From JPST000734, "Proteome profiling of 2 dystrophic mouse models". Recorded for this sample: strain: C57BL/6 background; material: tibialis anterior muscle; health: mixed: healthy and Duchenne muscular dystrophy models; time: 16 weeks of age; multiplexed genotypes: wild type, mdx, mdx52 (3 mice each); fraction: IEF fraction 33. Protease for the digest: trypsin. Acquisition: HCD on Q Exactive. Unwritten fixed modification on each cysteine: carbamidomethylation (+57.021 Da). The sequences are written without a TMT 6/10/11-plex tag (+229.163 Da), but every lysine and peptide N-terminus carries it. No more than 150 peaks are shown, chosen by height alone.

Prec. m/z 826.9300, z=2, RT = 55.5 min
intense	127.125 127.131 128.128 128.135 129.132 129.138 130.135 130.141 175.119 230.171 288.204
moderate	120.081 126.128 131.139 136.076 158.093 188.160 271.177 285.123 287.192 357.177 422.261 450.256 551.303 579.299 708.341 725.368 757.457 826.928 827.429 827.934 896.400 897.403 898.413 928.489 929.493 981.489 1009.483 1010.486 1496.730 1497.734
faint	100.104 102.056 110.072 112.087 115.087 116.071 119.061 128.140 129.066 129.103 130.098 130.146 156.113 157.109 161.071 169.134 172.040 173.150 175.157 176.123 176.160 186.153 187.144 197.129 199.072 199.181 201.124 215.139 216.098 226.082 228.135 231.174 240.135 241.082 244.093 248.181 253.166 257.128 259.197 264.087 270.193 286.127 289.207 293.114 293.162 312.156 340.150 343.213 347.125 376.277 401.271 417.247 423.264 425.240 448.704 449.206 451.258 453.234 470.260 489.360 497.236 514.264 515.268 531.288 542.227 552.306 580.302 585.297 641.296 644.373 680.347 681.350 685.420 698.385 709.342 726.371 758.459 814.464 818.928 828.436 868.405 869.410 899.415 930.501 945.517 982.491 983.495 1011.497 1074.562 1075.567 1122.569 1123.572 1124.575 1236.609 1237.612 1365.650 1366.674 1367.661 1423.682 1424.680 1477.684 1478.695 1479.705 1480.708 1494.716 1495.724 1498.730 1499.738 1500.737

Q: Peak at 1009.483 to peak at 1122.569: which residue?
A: With a residue mass of 113.084, leucine or isoleucine (L/I) matches the gap of 113.086.

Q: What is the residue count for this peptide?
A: 12 amino acid residues.

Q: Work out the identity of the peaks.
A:
175.119,y1
288.204,y2
531.288,y4
644.373,y5
1237.612,y10
1366.674,y11
287.192,b1
1009.483,b7
1122.569,b8
1365.650,b10
1478.695,b11
157.109,y1-H2O
158.093,y1-NH3
270.193,y2-H2O
271.177,y2-NH3
514.264,y4-NH3
259.197,a1
357.177,int. LDQ
470.260,int. LDQL
102.056,E immonium
112.087,R-NH3 immonium
136.076,Y immonium
230.171,cleaved tag
126.128,tag reporter
127.125,tag reporter
127.131,tag reporter
128.128,tag reporter
128.135,tag reporter
128.140,tag reporter
129.132,tag reporter
129.138,tag reporter
130.135,tag reporter
130.141,tag reporter
130.146,tag reporter
131.139,tag reporter
176.123,y1 13C
231.174,cleaved tag 13C
289.207,y2 13C
515.268,y4-NH3 13C
1010.486,b7 13C
1011.497,b7 13C2
1123.572,b8 13C
1124.575,b8 13C2

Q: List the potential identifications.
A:
  GEDYISDLDQLR - 85%

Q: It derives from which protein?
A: Glycogen phosphorylase, muscle form (Pygm, Q9WUB3), residues 509 to 520.

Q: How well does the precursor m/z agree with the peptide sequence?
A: From the calculated m/z, 826.9201, an error of +12.0 ppm follows.